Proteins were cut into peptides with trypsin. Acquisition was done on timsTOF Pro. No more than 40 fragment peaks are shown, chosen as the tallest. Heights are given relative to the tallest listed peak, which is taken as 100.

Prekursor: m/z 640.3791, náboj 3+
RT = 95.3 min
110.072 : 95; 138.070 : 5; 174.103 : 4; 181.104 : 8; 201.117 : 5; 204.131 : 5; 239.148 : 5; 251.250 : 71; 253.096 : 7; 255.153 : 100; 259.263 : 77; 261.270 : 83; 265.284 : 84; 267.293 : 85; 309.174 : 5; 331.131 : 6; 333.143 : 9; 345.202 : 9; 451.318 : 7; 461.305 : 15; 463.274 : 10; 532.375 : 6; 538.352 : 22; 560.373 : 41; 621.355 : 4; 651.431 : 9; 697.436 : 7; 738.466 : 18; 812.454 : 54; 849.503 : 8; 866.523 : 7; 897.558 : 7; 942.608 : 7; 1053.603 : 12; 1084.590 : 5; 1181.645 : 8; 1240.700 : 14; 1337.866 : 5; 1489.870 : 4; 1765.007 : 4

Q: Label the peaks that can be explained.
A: y1 (451.318); y2 (538.352); y3 (651.431); y4 (738.466); y5 (866.523); b2 (461.305); b3 (560.373); b4 (697.436); b5 (812.454); b6^2 (463.274); b7 (1053.603); b8 (1181.645); y5-17 (849.503); a3 (532.375); Imm-H (110.072)

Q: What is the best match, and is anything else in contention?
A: {"(+304.21)-GVVHDLQQSISK(+304.21)": "99%"}

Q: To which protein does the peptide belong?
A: Elongation factor 1-delta (H671_2g6374, A0A061IHT6), residues 585 to 596 (other genes whose proteins hold it: 5).

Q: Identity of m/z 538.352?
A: The ion y2 accounts for m/z 538.352: the last 2 residues (SK), charge 1+.

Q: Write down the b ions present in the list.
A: b2, b3, b4, b5, b6, b7 and b8.

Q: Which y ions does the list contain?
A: y1, y2, y3, y4 and y5.